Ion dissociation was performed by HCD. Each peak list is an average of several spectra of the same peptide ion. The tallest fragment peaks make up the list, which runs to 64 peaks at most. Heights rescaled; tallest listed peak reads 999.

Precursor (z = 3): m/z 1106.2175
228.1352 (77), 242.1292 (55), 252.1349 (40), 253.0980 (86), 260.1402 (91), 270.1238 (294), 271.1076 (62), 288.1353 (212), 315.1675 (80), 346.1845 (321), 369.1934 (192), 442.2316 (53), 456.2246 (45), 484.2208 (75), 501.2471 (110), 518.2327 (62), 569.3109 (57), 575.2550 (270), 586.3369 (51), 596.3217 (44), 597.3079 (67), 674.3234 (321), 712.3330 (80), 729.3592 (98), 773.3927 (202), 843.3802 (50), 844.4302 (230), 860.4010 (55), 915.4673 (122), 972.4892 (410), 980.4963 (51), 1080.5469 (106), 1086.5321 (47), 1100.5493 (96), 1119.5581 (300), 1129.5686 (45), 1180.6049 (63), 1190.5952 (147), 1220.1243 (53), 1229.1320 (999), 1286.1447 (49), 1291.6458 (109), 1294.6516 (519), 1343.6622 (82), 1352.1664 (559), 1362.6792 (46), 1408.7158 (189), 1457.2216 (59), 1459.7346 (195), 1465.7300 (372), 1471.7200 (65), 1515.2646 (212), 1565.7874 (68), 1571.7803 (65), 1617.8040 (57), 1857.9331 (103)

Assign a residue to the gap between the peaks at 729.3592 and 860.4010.
A gap of 131.0418 fits methionine (M), residue mass 131.0405.

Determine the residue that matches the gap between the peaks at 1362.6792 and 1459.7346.
Difference 97.0554, in line with proline (P) (residue mass 97.0528).

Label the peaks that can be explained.
1229.1320 (y26++), 1352.1664 (y28++), 1294.6516 (y27++), 972.4892 (y11+), 1465.7300 (y30++), 346.1845 (y3+), 674.3234 (y7+), 1119.5581 (y12+), 270.1238 (b2-H2O+), 575.2550 (y6+), 844.4302 (y9+), 1515.2646 (y31++), 288.1353 (b2+), 773.3927 (y8+), 1459.7346 (y16+), 369.1934 (b3-H2O+), 1408.7158 (y29++), 1190.5952 (y13+), 915.4673 (y10+), 501.2471 (b4+), 1291.6458 (y14+), 1080.5469 (y23++), 1857.9331 (b17+), 729.3592 (b6+), 1100.5493 (precursor-NH3+++), 260.1402 (a2+), 1343.6622 (y28-NH3++), 315.1675 (internal TVN), 712.3330 (b6-NH3+), 228.1352 (internal NL), 484.2208 (b4-NH3+), 1565.7874 (y32++), 597.3079 (b5-NH3+), 1571.7803 (b32++), 1180.6049 (y25++), 518.2327 (y5+), 1457.2216 (y30-NH3++), 1617.8040 (y18+), 860.4010 (b7+), 1220.1243 (y26-H2O++), 442.2316 (internal VNLD), 980.4963 (y21++), 843.3802 (b7-NH3+), 1286.1447 (y27-NH3++), 1362.6792 (y15+), 596.3217 (b5-H2O+)

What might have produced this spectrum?
WTVNLDMPSLSLRGESAPATAFGAAVVGGDNGR
Reliability: near certain, 99%

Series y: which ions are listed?
y3, y5, y6, y7, y8, y9, y10, y11, y12, y13, y14, y15, y16, y18, y21, y23, y25, y26, y27, y28, y29, y30, y31 and y32.

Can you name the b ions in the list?
b2, b4, b6, b7, b17 and b32.

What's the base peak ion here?
It is y26++ at m/z 1229.1320: the last 26 residues (PSLSLRGESAPATAFGAAVVGGDNGR), charge 2+.

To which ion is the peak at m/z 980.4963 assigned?
That peak, m/z 980.4963, is y21++: the last 21 residues (RGESAPATAFGAAVVGGDNGR), charge 2+.